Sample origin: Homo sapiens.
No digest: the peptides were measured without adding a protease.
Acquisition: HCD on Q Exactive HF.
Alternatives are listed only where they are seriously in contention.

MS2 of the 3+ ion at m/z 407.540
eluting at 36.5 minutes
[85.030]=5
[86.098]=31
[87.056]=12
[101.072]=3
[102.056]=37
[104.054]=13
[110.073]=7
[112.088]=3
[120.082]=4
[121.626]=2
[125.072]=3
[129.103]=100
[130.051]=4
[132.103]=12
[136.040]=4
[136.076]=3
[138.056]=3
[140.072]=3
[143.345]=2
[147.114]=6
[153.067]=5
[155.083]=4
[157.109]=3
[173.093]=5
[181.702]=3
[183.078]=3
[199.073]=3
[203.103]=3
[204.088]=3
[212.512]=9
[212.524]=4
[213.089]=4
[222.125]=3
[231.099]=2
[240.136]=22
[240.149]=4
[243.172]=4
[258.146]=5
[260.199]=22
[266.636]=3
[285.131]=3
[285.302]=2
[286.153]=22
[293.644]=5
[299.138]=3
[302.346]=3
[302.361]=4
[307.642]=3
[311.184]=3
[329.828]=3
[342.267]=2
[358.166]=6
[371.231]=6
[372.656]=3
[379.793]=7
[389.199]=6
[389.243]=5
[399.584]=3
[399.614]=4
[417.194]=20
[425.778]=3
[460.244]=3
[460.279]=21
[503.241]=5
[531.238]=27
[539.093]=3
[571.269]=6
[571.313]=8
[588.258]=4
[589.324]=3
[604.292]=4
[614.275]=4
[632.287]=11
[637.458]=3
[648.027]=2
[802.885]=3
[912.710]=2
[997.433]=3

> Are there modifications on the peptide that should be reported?
No modifications to list.

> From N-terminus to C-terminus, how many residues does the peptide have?
Length: 10 residues.

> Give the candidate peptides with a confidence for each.
1. REMNTEAEKL, 99%

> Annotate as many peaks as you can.
86.10 = imm. L/I, 87.06 = imm. N, 102.06 = imm. E, 104.05 = imm. M, 112.09 = imm. R-NH3, 132.10 = y1, 243.17 = y2-NH3, 260.20 = y2, 286.15 = b2, 307.64 = b5-H2O++, 371.23 = y3-H2O, 372.66 = b6-NH3++, 389.20 = a3, 389.24 = y3, 417.19 = b3, 460.28 = y4, 503.24 = a4, 531.24 = b4, 571.31 = y5-H2O, 589.32 = y5, 604.29 = a5, 614.28 = b5-H2O, 632.29 = b5